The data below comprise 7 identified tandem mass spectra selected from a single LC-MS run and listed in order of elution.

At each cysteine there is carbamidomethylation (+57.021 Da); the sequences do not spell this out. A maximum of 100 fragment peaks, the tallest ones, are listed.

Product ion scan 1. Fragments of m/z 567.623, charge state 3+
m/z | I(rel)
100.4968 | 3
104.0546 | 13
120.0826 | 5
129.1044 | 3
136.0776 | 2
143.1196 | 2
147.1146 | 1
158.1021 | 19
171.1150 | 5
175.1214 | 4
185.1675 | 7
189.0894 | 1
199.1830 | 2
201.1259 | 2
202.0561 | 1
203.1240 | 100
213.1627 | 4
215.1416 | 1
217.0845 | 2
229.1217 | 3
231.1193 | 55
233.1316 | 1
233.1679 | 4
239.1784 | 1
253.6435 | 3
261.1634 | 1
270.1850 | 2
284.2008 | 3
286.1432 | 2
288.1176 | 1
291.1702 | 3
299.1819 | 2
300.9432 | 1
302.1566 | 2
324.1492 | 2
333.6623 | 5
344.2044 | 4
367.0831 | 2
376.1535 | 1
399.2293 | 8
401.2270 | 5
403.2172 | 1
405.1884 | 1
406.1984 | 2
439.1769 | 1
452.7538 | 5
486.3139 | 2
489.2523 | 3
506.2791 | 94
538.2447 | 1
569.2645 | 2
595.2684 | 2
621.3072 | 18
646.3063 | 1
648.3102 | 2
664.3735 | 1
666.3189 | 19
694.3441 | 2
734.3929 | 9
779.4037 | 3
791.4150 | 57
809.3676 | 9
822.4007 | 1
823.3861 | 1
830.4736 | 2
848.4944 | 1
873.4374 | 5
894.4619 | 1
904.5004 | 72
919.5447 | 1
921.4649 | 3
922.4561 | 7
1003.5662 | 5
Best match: WHDVGVDILPYDGSK
Posterior probability: 90%
Other contenders: none
Elemental formula: C78H113N19O24; Calculated monoisotopic mass: 1699.8206 Da; Precursor neutral mass: 1699.847 Da; Order not shown by the fragments: W1-H2, G13-S14
Fragment assignments:
- y1-H2O, 129.1044
- imm. Y, 136.0776
- y1, 147.1146
- y3, 291.1702
- b2, 324.1492
- y6^2, 333.6623
- b7^2, 405.1884
- y4, 406.1984
- b3, 439.1769
- b4, 538.2447
- y5, 569.2645
- b5, 595.2684
- y6-H2O, 648.3102
- y6, 666.3189
- b6, 694.3441
- y7, 779.4037
- b7, 809.3676
- a8, 894.4619
- b8, 922.4561
Another precursor seems to contribute: MVLGLDPAYR, charge 2, m/z 567.81; its peaks: y1 175.1214, b2 231.1193, b3 344.2044, b4 401.2270, y4 506.2791, y5 621.3072, y6 734.3929, y7 791.4150, y8 904.5004, y9 1003.5662

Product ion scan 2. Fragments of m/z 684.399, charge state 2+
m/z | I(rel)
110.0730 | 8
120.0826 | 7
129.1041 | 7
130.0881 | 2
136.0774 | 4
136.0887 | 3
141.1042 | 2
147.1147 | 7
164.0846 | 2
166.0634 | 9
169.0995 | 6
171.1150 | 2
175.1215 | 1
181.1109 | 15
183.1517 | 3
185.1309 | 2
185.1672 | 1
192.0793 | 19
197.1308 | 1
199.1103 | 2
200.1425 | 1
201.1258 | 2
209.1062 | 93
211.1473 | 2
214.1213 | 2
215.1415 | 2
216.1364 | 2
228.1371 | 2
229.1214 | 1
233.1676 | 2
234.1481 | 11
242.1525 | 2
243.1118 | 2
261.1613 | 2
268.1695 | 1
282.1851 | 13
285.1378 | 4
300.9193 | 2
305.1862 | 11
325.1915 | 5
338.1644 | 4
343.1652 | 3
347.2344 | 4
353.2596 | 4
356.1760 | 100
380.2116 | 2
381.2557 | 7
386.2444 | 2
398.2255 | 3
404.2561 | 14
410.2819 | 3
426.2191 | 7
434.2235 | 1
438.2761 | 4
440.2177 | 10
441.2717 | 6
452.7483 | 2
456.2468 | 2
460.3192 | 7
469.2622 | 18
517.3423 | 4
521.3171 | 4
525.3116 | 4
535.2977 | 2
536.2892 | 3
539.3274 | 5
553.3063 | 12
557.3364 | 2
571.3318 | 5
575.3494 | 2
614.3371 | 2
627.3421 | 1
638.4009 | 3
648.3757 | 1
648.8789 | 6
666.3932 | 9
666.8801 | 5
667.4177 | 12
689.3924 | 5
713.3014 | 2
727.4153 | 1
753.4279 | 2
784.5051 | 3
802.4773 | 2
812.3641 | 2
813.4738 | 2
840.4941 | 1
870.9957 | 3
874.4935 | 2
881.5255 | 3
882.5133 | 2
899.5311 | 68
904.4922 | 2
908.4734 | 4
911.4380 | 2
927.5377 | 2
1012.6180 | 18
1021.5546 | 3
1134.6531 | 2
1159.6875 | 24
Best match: AHFIPINDLLSK
Posterior probability: 99%
Other contenders: none
Elemental formula: C64H102N16O17; Calculated monoisotopic mass: 1366.7609 Da; Precursor neutral mass: 1366.783 Da; Order not shown by the fragments: none
Fragment assignments:
- imm. H, 110.0730
- imm. F, 120.0826
- y1-H2O, 129.1041
- y1-NH3, 130.0881
- y1, 147.1147
- a2, 181.1109
- IP-CO internal, 183.1517
- IN-CO internal, 200.1425
- LS internal, 201.1258
- b2, 209.1062
- IP internal, 211.1473
- y2-H2O, 216.1364
- IN internal, 228.1371
- DL internal, 229.1214
- FI-CO internal, 233.1676
- y2, 234.1481
- FI internal, 261.1613
- HF internal, 285.1378
- PIN internal, 325.1915
- b3-H2O, 338.1644
- IND internal, 343.1652
- y3, 347.2344
- b3, 356.1760
- HFI internal, 398.2255
- IPIN internal, 438.2761
- PIND internal, 440.2177
- y4, 460.3192
- b4, 469.2622
- PINDL internal, 553.3063
- y5-H2O, 557.3364
- y5, 575.3494
- y11^2, 648.8789
- PINDLL internal, 666.3932
- y6, 689.3924
- y7, 802.4773
- y8-H2O, 881.5255
- y8-NH3, 882.5133
- y8, 899.5311
- b8, 908.4734
- y9, 1012.6180
- b9, 1021.5546
- b10, 1134.6531
- y10, 1159.6875

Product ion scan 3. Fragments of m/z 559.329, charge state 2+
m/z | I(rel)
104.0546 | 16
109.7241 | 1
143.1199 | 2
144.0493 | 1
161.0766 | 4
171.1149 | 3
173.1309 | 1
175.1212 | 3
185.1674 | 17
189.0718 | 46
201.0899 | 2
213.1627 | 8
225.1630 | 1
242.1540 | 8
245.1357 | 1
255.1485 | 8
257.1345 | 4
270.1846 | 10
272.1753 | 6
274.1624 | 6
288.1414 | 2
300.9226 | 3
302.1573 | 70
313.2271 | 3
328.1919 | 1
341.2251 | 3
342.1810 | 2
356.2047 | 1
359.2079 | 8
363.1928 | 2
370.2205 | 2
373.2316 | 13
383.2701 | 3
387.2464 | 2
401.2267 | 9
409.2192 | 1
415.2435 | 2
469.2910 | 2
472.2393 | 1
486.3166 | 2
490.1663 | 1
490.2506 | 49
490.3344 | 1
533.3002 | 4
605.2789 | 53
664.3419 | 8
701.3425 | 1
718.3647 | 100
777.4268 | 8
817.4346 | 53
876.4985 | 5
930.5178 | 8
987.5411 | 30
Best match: AGLVIMGLSEK
Posterior probability: 90%
Other contenders: none
Elemental formula: C49H88N12O15S; Calculated monoisotopic mass: 1116.6213 Da; Precursor neutral mass: 1116.643 Da; Order not shown by the fragments: A1-L3, G7-L8, S9-K11
Fragment assignments:
- imm. M, 104.0546
- b3, 242.1540
- a4, 313.2271
- b4, 341.2251
- y3, 363.1928
- y5, 533.3002
- y6, 664.3419
- y7, 777.4268
- y8, 876.4985

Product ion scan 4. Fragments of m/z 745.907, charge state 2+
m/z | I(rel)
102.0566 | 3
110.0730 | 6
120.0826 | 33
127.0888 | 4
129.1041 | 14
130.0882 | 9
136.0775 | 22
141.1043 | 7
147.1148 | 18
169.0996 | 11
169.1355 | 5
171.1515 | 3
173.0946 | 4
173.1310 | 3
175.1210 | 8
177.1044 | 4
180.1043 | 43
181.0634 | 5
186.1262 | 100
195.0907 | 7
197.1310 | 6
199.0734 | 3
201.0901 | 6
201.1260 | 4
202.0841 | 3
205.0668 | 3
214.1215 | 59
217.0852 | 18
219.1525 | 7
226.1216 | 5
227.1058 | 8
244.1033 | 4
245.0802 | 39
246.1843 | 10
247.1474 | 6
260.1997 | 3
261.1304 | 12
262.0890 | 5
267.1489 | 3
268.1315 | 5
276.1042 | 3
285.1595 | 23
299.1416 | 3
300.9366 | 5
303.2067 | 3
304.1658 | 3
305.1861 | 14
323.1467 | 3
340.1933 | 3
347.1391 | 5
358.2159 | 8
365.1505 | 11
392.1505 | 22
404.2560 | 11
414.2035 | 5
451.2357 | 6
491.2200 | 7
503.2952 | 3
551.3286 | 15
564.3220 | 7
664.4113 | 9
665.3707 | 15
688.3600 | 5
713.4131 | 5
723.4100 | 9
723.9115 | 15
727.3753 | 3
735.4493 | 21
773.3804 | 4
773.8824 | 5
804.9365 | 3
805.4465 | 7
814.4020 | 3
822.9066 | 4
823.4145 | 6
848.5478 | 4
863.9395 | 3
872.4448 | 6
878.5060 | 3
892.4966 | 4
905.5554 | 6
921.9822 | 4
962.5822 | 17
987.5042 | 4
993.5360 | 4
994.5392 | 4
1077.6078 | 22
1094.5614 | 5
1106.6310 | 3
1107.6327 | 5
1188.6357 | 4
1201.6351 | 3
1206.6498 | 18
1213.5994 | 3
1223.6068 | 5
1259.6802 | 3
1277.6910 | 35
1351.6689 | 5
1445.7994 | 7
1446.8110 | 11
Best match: NVAEDGGIALFVGTK
Posterior probability: 99%
Other contenders: none
Elemental formula: C66H107N17O22; Calculated monoisotopic mass: 1489.7777 Da; Source protein: Small ribosomal subunit protein uS2 (rpsB, A0A2R7ZZQ9); Location: 59-73; Precursor neutral mass: 1489.799 Da; Order not shown by the fragments: N1-V2, G7-I8, G13-T14
Fragment assignments:
- imm. E, 102.0566
- imm. F, 120.0826
- y1-H2O, 129.1041
- y1-NH3, 130.0882
- y1, 147.1148
- AE-CO internal, 173.0946
- a2, 186.1262
- AE internal, 201.0901
- b2, 214.1215
- FV-CO internal, 219.1525
- FV internal, 247.1474
- b3-H2O, 267.1489
- b3-NH3, 268.1315
- b3, 285.1595
- y3, 305.1861
- y4, 404.2560
- b4, 414.2035
- y5, 551.3286
- y6, 664.4113
- y7, 735.4493
- y9, 905.5554
- y10, 962.5822
- y11, 1077.6078
- y12-H2O, 1188.6357
- y12, 1206.6498
- y13-H2O, 1259.6802
- y13, 1277.6910
Another precursor seems to contribute: DEFVVVGHQESDNLTLFER, charge 3, m/z 745.37; its peaks: y1 175.1210, b2 245.0802, y2 304.1658, b3 392.1505, y3 451.2357, b4 491.2200, y4 564.3220, y5 665.3707, y7 892.4966, y9 1094.5614, y10 1223.6068, y11 1351.6689

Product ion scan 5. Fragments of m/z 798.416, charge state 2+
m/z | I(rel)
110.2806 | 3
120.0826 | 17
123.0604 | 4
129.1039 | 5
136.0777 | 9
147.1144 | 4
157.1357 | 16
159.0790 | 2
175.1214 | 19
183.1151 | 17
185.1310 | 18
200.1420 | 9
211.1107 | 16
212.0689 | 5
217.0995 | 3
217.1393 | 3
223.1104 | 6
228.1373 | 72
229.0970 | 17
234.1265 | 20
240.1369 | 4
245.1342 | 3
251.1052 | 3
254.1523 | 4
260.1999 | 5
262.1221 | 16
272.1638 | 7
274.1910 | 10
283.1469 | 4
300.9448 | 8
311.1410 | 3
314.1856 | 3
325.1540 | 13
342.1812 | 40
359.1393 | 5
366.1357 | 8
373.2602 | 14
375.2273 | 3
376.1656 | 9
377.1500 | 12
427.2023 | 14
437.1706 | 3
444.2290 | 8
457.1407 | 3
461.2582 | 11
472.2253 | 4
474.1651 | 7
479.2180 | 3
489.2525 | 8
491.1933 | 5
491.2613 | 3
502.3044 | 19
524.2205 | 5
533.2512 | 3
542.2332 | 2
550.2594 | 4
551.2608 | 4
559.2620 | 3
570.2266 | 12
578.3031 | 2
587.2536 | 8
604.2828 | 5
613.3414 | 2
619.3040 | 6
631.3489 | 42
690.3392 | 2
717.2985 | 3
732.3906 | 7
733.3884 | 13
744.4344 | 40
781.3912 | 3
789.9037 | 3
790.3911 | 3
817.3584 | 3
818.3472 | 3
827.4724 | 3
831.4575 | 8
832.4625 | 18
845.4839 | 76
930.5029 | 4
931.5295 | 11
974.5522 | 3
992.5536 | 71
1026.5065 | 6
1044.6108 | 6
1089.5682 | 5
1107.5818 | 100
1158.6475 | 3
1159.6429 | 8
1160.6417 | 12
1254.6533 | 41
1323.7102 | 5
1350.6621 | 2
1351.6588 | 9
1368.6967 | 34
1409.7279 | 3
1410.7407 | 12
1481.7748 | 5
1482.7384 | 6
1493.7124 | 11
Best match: LNNFDFTIEEVVR
Posterior probability: 99%
Other contenders: none
Elemental formula: C72H110N18O23; Calculated monoisotopic mass: 1594.7991 Da; Source protein: Arginine--tRNA ligase (argS, A0AAW8RDA5); Location: 429-441; Precursor neutral mass: 1594.817 Da; Order not shown by the fragments: none
Fragment assignments:
- imm. F, 120.0826
- y1, 175.1214
- a2, 200.1420
- b2-NH3, 211.1107
- b2, 228.1373
- NN internal, 229.0970
- NF-CO internal, 234.1265
- NF internal, 262.1221
- y2, 274.1910
- a3, 314.1856
- b3-NH3, 325.1540
- b3, 342.1812
- y3, 373.2602
- NNF internal, 376.1656
- NFD internal, 377.1500
- a4, 461.2582
- b4-NH3, 472.2253
- b4, 489.2525
- NNFD internal, 491.1933
- y4, 502.3044
- NFDF internal, 524.2205
- b5-NH3, 587.2536
- b5, 604.2828
- y5-H2O, 613.3414
- y5, 631.3489
- y6, 744.4344
- precursor-NH3^2, 789.9037
- y7-H2O, 827.4724
- y7, 845.4839
- y8, 992.5536
- y9-H2O, 1089.5682
- y9, 1107.5818
- y10, 1254.6533
- y11-NH3, 1351.6588
- y11, 1368.6967
- y12, 1482.7384
Another precursor seems to contribute: IASYDLVVLEDDLK, charge 2, m/z 796.94; its peaks: y1 147.1144, b2 185.1310, y2 260.1999, b3 272.1638, y3 375.2273, b5 550.2594, y5 619.3040, y6 732.3906, y7 831.4575, y10 1158.6475

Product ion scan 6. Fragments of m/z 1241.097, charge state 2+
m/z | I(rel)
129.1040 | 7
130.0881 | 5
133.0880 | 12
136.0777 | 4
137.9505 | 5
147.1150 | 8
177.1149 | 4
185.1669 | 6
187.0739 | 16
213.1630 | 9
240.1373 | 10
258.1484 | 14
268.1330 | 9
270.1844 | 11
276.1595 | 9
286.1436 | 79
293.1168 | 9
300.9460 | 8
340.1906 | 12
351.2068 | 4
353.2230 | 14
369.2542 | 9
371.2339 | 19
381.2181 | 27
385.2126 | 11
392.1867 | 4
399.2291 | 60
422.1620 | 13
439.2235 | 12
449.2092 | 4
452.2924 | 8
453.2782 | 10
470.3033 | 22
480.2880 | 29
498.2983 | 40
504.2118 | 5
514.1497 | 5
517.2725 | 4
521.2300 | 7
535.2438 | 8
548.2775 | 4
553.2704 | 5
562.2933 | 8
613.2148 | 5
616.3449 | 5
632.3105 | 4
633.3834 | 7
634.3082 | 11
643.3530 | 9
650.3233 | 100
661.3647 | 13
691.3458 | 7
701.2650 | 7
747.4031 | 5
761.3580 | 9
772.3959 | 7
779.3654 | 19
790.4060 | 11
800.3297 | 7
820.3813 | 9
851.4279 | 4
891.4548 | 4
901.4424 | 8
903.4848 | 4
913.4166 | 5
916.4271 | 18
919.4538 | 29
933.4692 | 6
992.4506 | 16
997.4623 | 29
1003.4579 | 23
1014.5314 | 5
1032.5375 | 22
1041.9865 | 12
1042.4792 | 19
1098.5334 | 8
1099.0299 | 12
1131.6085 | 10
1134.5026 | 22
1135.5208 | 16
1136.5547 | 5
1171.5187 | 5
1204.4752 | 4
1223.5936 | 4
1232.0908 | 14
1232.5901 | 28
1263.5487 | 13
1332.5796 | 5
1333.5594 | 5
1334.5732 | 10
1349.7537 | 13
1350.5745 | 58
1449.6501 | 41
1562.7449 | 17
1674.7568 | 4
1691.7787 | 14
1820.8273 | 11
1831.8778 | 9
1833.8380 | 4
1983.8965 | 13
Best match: EGVLVYEEIVSEMSHEPNYEK
Posterior probability: 99%
Other contenders: none
Elemental formula: C109H165N25O39S; Calculated monoisotopic mass: 2480.1417 Da; Precursor neutral mass: 2480.179 Da; Order not shown by the fragments: E1-G2
Fragment assignments:
- y1-H2O, 129.1040
- y1-NH3, 130.0881
- imm. Y, 136.0777
- y1, 147.1150
- VL-CO internal, 185.1669
- b2, 187.0739
- VL internal, 213.1630
- a3, 258.1484
- b3-H2O, 268.1330
- GVL internal, 270.1844
- y2, 276.1595
- b3, 286.1436
- YE internal, 293.1168
- GVLV internal, 369.2542
- a4, 371.2339
- b4-H2O, 381.2181
- VYE internal, 392.1867
- b4, 399.2291
- YEE internal, 422.1620
- y3, 439.2235
- a5, 470.3033
- b5-H2O, 480.2880
- b5, 498.2983
- EPNY internal, 504.2118
- VYEE internal, 521.2300
- YEEI internal, 535.2438
- y4, 553.2704
- y5-H2O, 632.3105
- b6-H2O, 643.3530
- y5, 650.3233
- b6, 661.3647
- y6-H2O, 761.3580
- b7-H2O, 772.3959
- y6, 779.3654
- b7, 790.4060
- a8, 891.4548
- b8-H2O, 901.4424
- y7, 916.4271
- b8, 919.4538
- y16^2, 992.4506
- y8, 1003.4579
- b9-H2O, 1014.5314
- b9, 1032.5375
- y17^2, 1041.9865
- y17^2 13C, 1042.4792
- y18^2, 1098.5334
- y18^2 13C, 1099.0299
- b10, 1131.6085
- y9, 1134.5026
- precursor-H2O^2, 1232.0908
- precursor-NH3^2, 1232.5901
- y10, 1263.5487
- y11-H2O, 1332.5796
- y11-NH3, 1333.5594
- y11, 1350.5745
- y12, 1449.6501
- y13, 1562.7449
- y14-NH3, 1674.7568
- y14, 1691.7787
- y15, 1820.8273
- b16, 1831.8778
- y16, 1983.8965

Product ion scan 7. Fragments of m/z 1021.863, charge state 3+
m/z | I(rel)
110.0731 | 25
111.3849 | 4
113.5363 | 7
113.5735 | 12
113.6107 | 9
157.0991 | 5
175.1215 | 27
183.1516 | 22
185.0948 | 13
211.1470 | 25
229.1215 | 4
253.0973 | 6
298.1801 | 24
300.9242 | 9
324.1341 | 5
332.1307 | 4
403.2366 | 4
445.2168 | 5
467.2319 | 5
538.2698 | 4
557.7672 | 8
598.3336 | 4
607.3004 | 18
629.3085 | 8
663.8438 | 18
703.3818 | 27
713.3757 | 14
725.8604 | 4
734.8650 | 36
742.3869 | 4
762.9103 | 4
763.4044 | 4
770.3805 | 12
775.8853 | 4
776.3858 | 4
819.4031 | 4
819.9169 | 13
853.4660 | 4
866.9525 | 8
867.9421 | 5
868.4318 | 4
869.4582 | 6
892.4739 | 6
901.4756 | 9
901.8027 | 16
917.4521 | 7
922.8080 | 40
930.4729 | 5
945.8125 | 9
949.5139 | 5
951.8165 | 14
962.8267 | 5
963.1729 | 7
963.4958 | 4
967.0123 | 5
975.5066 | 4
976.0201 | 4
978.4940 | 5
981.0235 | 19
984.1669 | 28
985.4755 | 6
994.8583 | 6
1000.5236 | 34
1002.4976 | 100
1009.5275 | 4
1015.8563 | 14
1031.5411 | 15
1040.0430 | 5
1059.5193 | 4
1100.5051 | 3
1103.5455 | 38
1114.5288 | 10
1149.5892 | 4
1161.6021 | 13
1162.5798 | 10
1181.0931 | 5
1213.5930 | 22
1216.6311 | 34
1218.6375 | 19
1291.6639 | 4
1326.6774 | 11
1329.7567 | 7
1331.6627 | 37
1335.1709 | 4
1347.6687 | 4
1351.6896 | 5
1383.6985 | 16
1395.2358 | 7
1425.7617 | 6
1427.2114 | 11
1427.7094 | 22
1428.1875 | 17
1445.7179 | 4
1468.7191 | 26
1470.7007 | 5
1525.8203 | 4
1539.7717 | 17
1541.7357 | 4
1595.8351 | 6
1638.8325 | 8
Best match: LPSPSM[Oxidation]INEEVIVVAHDLTPSDTAQLDR
Posterior probability: 85%
Other contenders: PLSPSM[Oxidation]INEEVIVVAHDLTPSDTAQLDR - 15%
The order of two neighbouring residues is in doubt.
Elemental formula: C131H215N35O47S; Calculated monoisotopic mass: 3062.5230 Da; Source protein: Phosphoenolpyruvate-protein phosphotransferase (ptsP, A0A5F0N0H4); Location: 148-175; Precursor neutral mass: 3062.567 Da; Order not shown by the fragments: N8-E9, P20-D22, T23-Q25, L26-D27
Fragment assignments, taking the likeliest candidate:
- imm. H, 110.0731
- PS-CO internal, 157.0991
- y1, 175.1215
- a2, 183.1516
- PS internal, 185.0948
- b2, 211.1470
- EV internal, 229.1215
- HD internal, 253.0973
- b3, 298.1801
- AHD internal, 324.1341
- PSM[Oxidation] internal, 332.1307
- y3, 403.2366
- PSM[Oxidation]I internal, 445.2168
- HDLT internal, 467.2319
- b6, 629.3085
- y6, 703.3818
- y13-H2O^2, 725.8604
- y13^2, 734.8650
- b7, 742.3869
- y14^2, 770.3805
- y15^2, 819.9169
- b16^2, 866.9525
- y16^2, 869.4582
- y25^3, 922.8080
- y26^3, 951.8165
- y18-NH3^2, 967.0123
- b18^2, 981.0235
- y27^3, 984.1669
- b9, 985.4755
- precursor-CH4SO^3, 1000.5236
- y9, 1002.4976
- precursor-H2O^3, 1015.8563
- b19^2, 1031.5411
- y19^2, 1040.0430
- y10, 1103.5455
- b10, 1114.5288
- b11-CH4SO, 1149.5892
- y21^2, 1161.6021
- b22^2, 1181.0931
- b11, 1213.5930
- y11, 1216.6311
- y23^2, 1291.6639
- b12, 1326.6774
- y12, 1331.6627
- y24^2, 1335.1709
- y25^2, 1383.6985
- b13, 1425.7617
- y26^2, 1427.2114
- y26^2 13C, 1427.7094
- y13, 1468.7191
- y14, 1539.7717
- b15, 1595.8351
- y15, 1638.8325

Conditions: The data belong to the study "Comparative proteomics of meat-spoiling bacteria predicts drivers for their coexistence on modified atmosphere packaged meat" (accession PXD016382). Experimental condition: material: bacterial cells; medium: meat simulation medium; time: exponential growth phase. Proteins were subjected to digestion with trypsin. Spectra were acquired by HCD fragmentation; the instrument was Q Exactive HF-X.